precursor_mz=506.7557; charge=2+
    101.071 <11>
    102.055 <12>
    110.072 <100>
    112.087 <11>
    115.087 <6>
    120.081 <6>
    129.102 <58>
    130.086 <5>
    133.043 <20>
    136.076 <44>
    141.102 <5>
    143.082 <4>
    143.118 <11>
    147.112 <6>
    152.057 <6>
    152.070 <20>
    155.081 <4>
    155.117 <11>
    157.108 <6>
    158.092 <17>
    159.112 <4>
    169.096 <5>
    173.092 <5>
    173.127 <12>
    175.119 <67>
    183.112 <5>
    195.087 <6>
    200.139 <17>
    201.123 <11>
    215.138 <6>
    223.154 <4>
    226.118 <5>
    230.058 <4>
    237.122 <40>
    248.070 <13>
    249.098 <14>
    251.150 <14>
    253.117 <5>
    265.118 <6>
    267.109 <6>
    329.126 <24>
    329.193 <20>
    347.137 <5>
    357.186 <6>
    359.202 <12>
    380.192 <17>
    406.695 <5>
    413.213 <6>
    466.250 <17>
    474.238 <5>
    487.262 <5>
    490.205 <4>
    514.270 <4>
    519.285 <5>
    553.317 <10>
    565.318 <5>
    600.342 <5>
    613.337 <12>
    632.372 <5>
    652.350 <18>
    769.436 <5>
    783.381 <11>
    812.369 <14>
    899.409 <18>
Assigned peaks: y1 = 175.119, y3 = 329.193, y4 = 466.250, y5 = 565.318, y6 = 652.350, y7 = 812.369, y7++ = 406.695, y8 = 899.409, b2 = 201.123, y1-H2O = 157.108, y1-NH3 = 158.092, b2-H2O = 183.112, a2 = 173.127, int(C[Carbamidomethyl]SV-H2O) = 329.126, int(C[Carbamidomethyl]SV) = 347.137, immonium H = 110.072, immonium R-NH3 = 112.087, immonium C(cam) = 133.043
Sequences that fit:
1. LSC[Carbamidomethyl]SVHGPR | 0.99
Molecular formula: C41H69N15O13S; Monoisotopic mass: 1011.4920 Da; Error: +4.8 ppm; Matched intensity: 44%; Cleavages seen: 7 of 8; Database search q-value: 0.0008; Residues the ladder does not order: G7-P8

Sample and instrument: The specimen is from Neurospora crassa. Protease used: trypsin. What were the spectra measured on? Q Exactive.